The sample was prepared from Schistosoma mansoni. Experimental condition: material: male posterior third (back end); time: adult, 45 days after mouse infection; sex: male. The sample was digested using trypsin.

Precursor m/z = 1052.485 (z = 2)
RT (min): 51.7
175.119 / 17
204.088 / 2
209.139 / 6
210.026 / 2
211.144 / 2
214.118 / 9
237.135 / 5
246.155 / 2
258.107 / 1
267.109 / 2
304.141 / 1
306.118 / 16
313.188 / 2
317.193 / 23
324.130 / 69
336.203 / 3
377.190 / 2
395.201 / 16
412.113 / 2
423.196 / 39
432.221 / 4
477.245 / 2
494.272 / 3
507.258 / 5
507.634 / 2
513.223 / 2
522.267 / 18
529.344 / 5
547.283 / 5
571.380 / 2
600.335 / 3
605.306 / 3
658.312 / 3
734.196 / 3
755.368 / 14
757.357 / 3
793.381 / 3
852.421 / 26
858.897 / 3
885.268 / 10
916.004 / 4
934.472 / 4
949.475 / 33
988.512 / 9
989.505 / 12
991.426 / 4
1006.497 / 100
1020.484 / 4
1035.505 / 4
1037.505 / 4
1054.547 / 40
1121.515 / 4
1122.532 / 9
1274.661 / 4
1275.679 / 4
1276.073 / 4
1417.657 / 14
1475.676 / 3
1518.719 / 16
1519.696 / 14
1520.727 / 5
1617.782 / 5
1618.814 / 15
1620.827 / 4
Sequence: GEHVVTM(ox)NVDGPPPPEDAAR
Assignment confidence: 0.90
Other candidates: none close
Modified residues: oxidation on M7 | Theoretical neutral mass: 2102.9691 Da | Matched intensity: 66% | Backbone bonds with an ion: 13 of 19 | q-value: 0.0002 | From protein: Sm protein B (G4VKW3) | Residues: 75-94 | Organism: Schistosoma mansoni | Order not fixed by the main ion series: G1-H3, T6-V9, P15-E16
Marked peaks:
175.12 y1
246.16 y2
317.19 y3
432.22 y4
658.31 y6
755.37 y7
852.42 y8
949.48 y9
1006.50 y10
1121.52 y11
324.13 b3
423.20 b4
522.27 b5
1518.72 y15-CH4SO
1617.78 y16-CH4SO
306.12 b3-H2O
605.31 b6-H2O
395.20 a4
494.27 a5
209.14 internal HV-CO
214.12 internal NV
237.14 internal HV
258.11 internal DAA
267.11 internal EH
336.20 internal HVV